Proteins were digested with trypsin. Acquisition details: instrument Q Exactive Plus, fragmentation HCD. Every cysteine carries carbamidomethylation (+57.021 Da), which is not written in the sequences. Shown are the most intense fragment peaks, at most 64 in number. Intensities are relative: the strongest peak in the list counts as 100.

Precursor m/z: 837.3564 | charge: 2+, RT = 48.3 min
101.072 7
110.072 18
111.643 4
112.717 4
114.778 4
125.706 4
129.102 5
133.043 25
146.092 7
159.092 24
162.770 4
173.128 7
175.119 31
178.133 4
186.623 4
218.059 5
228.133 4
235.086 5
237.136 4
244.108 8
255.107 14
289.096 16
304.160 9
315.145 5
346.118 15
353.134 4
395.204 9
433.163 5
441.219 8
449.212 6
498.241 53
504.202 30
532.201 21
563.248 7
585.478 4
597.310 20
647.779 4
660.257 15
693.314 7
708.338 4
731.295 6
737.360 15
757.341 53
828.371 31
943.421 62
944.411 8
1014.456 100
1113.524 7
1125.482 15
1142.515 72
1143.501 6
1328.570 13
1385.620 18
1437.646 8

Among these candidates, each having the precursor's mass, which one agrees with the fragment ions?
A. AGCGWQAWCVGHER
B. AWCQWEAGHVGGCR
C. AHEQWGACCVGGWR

A = AGCGWQAWCVGHER. Matched b and y ions by option: 16 for A, 1 for B and 1 for C.

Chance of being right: 99%
What each peak is: 1014.456 = y8 | 1142.515 = y9 | 943.421 = y7 | 757.341 = y6 | 498.241 = y4 | 175.119 = y1 | 504.202 = a5 | 133.043 = imm C(cam) | 159.092 = imm W | 532.201 = b5 | 597.310 = y5 | 1385.620 = y11 | 110.072 = imm H | 289.096 = b3 | 346.118 = b4 | 660.257 = b6 | 1125.482 = y9-NH3 | 304.160 = y2 | 441.219 = y3 | 244.108 = int(GW) | 693.314 = y11++ | 563.248 = y9-NH3++ | 101.072 = a2 | 731.295 = b7 | 315.145 = int(WQ) | 218.059 = int(GC)